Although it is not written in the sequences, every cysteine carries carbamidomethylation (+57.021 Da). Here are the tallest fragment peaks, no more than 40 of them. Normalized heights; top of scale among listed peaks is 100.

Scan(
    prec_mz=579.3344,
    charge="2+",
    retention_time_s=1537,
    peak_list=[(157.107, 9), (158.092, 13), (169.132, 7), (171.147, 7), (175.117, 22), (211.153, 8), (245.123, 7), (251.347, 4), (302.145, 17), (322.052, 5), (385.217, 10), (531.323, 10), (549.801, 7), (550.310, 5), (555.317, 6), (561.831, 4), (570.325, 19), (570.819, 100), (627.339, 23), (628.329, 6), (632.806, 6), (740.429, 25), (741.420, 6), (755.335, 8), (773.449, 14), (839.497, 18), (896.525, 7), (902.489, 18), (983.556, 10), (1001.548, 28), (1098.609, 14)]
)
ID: RVEIEIVGSR
Certainty: secure, 99%
Other possibilities: none close
Monoisotopic mass: 1156.6564 Da; Explained intensity: 79%; Bonds covered: 8 of 9; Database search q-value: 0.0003; Measured neutral mass: 1156.654 Da
Marked peaks:
y1-H2O	157.107
y1-NH3	158.092
y1	175.117
y2-NH3	245.123
y3-NH3	302.145
b3	385.217
y5	531.323
prec-H2O^2+	570.325
prec-NH3^2+	570.819
b5	627.339
b6	740.429
y7	773.449
b7	839.497
b8	896.525
y8	902.489
b9	983.556
y9	1001.548

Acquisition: Proteins were cut into peptides with trypsin. Instrument used: Orbitrap Exploris 480. Fragmentation used: HCD.